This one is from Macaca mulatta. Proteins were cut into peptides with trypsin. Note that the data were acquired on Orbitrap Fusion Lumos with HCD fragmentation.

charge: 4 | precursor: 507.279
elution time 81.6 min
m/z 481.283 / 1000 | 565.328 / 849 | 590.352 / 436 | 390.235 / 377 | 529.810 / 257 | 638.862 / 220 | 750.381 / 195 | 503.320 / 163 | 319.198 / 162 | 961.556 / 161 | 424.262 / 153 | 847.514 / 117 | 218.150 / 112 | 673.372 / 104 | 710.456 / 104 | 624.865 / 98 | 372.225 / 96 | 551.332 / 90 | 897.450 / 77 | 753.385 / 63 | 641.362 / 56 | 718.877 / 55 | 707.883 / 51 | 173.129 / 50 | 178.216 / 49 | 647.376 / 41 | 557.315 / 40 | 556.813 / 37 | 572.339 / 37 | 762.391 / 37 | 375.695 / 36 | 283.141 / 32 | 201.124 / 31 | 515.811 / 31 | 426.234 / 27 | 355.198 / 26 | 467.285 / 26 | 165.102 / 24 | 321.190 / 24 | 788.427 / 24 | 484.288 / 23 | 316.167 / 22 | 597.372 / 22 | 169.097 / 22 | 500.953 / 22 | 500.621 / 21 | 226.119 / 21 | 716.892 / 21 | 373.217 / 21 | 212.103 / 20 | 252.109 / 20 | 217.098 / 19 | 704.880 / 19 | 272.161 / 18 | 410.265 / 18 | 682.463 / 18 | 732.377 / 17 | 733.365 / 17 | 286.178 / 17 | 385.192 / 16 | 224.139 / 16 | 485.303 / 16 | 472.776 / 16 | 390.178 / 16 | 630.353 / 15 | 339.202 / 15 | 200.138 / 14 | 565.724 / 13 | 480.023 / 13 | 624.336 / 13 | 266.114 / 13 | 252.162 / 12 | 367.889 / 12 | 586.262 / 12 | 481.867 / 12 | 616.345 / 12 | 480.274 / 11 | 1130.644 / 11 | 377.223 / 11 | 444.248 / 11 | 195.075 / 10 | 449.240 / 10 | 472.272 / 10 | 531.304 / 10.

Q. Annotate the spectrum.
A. y2 at 218.150; y3 at 319.198; y4 at 390.235; y5 at 503.320; y5 2+ at 252.162; y6 at 590.352; y7 at 750.381; y7 2+ at 375.695; y8 at 897.450; b4 at 484.288; b5 at 597.372; b6 at 710.456; b7 at 847.514; b7 2+ at 424.262; b8 at 961.556; b8 2+ at 481.283; b8 3+ at 321.190; b9 2+ at 529.810; b10 2+ at 565.328; b10 3+ at 377.223; b11 2+ at 638.862; b12 2+ at 718.877; b13 2+ at 762.391; y2-H2O at 200.138; y2-NH3 at 201.124; y4-H2O at 372.225; y5-H2O at 485.303; y6-H2O at 572.339; y7-H2O at 732.377; b10-NH3 2+ at 556.813; b11-NH3 2+ at 630.353; b13-H2O 2+ at 753.385; a6 at 682.463; int. PA at 169.097; int. NP at 212.103; int. HN at 252.109; int. SLA at 272.161; int. NPA at 283.141; int. LAT at 286.178; int. PAF at 316.167; b10-NH3 2+ isotope at 557.315

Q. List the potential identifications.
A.
1. VRVELLHNPAFC(+57.02)SLATAK - 0.99

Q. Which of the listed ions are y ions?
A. y2, y3, y4, y5, y6, y7 and y8.

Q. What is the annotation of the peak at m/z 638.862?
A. m/z 638.862 = b11 2+; the first 11 residues (VRVELLHNPAF), charge 2+.

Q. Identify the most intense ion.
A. Ion b8 2+ is the peak at m/z 481.283: the first 8 residues (VRVELLHN), charge 2+.

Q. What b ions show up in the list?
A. b4, b5, b6, b7, b8, b9, b10, b11, b12 and b13.